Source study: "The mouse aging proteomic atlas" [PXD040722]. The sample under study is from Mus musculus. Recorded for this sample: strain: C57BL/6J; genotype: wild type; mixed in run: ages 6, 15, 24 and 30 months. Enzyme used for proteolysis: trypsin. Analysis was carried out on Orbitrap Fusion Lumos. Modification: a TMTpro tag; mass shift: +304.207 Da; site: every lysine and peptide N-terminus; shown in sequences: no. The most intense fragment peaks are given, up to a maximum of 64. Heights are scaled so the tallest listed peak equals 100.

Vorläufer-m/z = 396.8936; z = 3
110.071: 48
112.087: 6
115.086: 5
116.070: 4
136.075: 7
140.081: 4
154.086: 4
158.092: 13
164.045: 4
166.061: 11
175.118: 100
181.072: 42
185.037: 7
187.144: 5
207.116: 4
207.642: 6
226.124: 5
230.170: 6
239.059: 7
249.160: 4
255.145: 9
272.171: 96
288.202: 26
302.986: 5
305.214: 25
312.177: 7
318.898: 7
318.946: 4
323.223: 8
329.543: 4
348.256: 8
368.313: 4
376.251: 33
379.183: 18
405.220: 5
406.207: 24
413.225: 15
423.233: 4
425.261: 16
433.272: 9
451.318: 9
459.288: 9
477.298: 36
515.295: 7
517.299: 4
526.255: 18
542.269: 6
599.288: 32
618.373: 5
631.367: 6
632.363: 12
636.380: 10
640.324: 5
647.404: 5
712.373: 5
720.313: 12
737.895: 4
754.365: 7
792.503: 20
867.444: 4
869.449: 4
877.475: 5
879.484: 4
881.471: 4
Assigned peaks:
| m/z | ion |
|---|---|
| 175.118 | y1 |
| 312.177 | y2 |
| 413.225 | y3 |
| 207.116 | y3++ |
| 542.269 | y4 |
| 599.288 | y5 |
| 712.373 | y6 |
| 376.251 | b1 |
| 477.298 | b2 |
| 647.404 | b4 |
| 158.092 | y1-NH3 |
| 459.288 | b2-H2O |
| 348.256 | a1 |
| 110.071 | immonium H |
| 112.087 | immonium R-NH3 |
| 305.214 | cleaved tag |
First choice: ATLGETHR 0.99
Mods: only the fixed ones
Chemical formula: C44[13C]7H86N14[15N]2O16
Explained intensity: 41%
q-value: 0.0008
Protein: Lysosomal acid glucosylceramidase (Gba1, P17439)
Position in protein: 340-347
Protein's organism: Mus musculus
Order not fixed by the main ion series: none